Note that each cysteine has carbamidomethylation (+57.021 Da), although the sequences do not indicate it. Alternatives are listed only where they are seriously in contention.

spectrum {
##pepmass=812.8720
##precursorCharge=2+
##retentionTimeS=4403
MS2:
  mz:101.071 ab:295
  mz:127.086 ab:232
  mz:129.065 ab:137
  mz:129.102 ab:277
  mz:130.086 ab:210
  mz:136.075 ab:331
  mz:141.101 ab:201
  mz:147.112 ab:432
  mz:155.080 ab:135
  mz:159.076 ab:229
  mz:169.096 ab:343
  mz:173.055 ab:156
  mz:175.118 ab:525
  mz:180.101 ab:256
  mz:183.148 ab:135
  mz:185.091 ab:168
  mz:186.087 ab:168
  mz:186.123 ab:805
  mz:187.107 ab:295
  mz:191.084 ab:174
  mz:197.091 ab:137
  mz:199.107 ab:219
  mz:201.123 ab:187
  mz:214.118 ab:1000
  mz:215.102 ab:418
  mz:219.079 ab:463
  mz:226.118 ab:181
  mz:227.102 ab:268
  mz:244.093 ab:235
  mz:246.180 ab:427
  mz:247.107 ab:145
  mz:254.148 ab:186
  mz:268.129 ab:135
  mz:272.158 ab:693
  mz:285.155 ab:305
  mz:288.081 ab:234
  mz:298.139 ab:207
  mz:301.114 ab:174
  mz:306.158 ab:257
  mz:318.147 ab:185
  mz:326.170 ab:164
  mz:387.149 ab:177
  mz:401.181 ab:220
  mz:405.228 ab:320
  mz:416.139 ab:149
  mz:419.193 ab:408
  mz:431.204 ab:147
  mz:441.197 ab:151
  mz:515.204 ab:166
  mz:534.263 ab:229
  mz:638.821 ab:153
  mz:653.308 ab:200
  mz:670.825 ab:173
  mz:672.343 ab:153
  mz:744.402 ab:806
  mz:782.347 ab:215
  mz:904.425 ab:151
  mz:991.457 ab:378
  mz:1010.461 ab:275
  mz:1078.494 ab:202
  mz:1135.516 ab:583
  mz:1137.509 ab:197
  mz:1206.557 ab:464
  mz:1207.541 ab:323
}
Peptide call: TGIM(ox)AGSSCPIEVMR (0.99)
PTMs: oxidation on M4
Formula: C65H113N19O23S3
Theoretical neutral mass: 1623.7419 Da
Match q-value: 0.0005
Neutral mass: 1623.729 Da
Residues the ladder does not order: T1-G2, P10-I11
Fragment matches:
mz,ion
175.118,y1+
306.158,y2+
405.228,y3+
534.263,y4+
744.402,y6+
904.425,y7+
991.457,y8+
1078.494,y9+
1135.516,y10+
1206.557,y11+
159.076,b2+
272.158,b3+
419.193,b4+
254.148,b3-H2O+
401.181,b4-H2O+
318.147,internal GIM(ox)

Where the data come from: Peptides were produced with trypsin as the protease. The mass spectrometer used was Q Exactive, with HCD as the fragmentation method.